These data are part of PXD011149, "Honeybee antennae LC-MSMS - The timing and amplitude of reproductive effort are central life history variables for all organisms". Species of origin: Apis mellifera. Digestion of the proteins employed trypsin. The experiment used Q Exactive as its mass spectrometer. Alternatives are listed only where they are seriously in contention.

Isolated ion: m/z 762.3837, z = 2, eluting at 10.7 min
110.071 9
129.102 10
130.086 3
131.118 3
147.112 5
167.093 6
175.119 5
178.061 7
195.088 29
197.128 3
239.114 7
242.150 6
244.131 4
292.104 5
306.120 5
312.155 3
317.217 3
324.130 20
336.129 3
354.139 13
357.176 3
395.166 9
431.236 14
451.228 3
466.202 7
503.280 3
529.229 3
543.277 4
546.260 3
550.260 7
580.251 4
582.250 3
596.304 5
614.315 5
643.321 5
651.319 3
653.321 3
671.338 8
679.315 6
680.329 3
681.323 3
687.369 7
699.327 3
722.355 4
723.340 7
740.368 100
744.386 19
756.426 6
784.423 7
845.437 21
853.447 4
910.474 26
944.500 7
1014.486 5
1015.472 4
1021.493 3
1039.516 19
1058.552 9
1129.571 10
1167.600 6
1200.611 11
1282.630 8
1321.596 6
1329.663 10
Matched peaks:
mz,ion
147.112,y1
317.217,y3
503.280,y5
687.369,y7
744.386,y8
845.437,y9
944.500,y10
1058.552,y11
1129.571,y12
1200.611,y13
1329.663,y14
195.088,b2
324.130,b3
395.166,b4
466.202,b5
580.251,b6
679.315,b7
129.102,y1-H2O
130.086,y1-NH3
306.120,b3-H2O
167.093,a2
651.319,a7
357.176,internal-GEAV
110.071,immonium H
Proposed peptides:
* GHEAANVTGPSGEAVK | 90%
Formula: C63H102N20O24
Calculated mass: 1522.7376 Da
Precursor mass error: +10.0 ppm
Bond coverage: 11 of 15
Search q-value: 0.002
Protein: Y-box factor homolog isoform X1 (409854, A0A7M7R674)
Location: 84-99
Protein's organism: Apis mellifera
Order taken from the database: G1-H2, P10-S11, G12-E13, A14-V15